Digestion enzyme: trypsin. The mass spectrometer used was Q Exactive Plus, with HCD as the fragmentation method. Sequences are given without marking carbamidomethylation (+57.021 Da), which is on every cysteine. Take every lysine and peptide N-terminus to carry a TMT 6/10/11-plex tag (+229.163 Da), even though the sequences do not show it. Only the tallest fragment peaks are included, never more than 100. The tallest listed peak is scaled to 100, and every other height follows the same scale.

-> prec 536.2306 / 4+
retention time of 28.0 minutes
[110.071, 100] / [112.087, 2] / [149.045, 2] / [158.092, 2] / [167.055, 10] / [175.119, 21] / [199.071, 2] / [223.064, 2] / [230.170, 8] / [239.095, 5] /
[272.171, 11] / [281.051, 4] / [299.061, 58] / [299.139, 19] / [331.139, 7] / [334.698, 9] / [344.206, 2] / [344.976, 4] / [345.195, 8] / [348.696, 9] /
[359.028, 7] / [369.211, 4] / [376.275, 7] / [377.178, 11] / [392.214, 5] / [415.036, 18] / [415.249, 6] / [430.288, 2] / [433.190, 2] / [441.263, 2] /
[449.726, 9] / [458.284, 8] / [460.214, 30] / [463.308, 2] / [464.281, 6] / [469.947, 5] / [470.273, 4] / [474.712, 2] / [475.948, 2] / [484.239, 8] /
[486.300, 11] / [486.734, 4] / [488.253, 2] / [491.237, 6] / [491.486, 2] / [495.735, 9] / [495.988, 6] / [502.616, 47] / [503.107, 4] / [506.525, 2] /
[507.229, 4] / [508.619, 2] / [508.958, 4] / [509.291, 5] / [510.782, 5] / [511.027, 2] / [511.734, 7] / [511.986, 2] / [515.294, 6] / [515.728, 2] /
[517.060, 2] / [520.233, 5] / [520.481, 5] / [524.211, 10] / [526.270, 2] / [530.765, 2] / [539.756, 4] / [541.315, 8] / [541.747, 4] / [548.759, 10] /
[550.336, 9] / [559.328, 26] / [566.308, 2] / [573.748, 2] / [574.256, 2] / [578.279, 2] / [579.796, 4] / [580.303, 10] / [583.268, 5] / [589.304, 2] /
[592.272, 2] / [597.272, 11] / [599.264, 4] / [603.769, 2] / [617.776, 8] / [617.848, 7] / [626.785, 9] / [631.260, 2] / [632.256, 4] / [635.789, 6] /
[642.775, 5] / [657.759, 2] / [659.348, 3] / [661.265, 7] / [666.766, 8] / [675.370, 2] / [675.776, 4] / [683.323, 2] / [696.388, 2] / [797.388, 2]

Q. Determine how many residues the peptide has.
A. Peptide length = 16 residues.

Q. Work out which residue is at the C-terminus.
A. Residue: arginine (R).

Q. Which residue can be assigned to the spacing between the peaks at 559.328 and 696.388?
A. With a residue mass of 137.059, histidine (H) matches the gap of 137.060.

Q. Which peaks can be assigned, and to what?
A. imm(H) (110.071), imm(R-17) (112.087), y1-17 (158.092), y1 (175.119), cleaved tag (230.170), y5-64^2 (299.139), y5^2 (331.139), b1 (345.195), b4^2 (348.696), y3 (377.178), b5^2 (392.214), a2 (430.288), b6^2 (449.726), b2 (458.284), y4-64 (460.214), y8^2 (474.712), b7-98^2 (484.239), precursor-98^4 (511.734), precursor-98^4+i (511.986), precursor-64^4 (520.233), precursor-64^4+i (520.481), y4 (524.211), b3-18 (541.315), b8-98^2 (548.759), b3 (559.328), y10-98^2 (573.748), b9-98^2 (592.272), y5-64 (597.272), y11-98^2 (631.260), b9-18^2 (632.256), b10-98^2 (635.789), y5 (661.265), b10-18^2 (675.776), b4 (696.388), y7-64 (797.388)

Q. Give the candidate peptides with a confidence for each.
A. DLTHSDS(ph)ESSLHM(ox)SDR
Confidence: near certain, 98%
Next best: n/a